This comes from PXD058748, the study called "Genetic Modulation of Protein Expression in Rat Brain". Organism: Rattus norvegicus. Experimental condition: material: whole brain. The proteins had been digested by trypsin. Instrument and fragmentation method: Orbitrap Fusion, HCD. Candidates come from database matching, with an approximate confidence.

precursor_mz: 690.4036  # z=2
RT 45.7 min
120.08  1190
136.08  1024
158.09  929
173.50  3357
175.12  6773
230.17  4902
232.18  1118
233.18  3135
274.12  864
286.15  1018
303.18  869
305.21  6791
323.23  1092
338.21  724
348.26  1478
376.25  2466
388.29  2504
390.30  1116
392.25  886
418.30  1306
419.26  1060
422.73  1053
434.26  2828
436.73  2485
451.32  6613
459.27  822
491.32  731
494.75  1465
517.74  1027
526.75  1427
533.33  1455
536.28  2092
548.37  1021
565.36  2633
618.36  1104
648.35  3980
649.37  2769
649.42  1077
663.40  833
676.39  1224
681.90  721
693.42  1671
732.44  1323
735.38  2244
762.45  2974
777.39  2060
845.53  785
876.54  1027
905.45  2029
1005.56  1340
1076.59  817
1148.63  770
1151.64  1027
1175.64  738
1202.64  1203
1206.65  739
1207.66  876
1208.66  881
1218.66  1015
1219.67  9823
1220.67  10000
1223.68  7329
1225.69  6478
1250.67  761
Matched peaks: y1 = 175.12 | y2 = 303.18 | y5 = 618.36 | b1 = 376.25 | b2 = 536.28 | b3 = 649.37 | b4 = 762.45 | y1-NH3 = 158.09 | y2-NH3 = 286.15 | a1 = 348.26 | whole tag = 305.21
ID: [+304.2071]-AC[+57.0215]LILTTQR - very strong, 98%
PTMs: a TMTpro tag on the N-terminus and carbamidomethylation on C2; Precursor error: -0.0 ppm; Explained intensity: 21%; Bonds covered: 6 of 8; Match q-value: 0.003; Source protein: Serine/threonine-protein kinase mTOR (Mtor, P42346); Protein positions: 215-223; Measured neutral mass: 1378.793 Da; Residues whose order the peaks leave open: L5-T7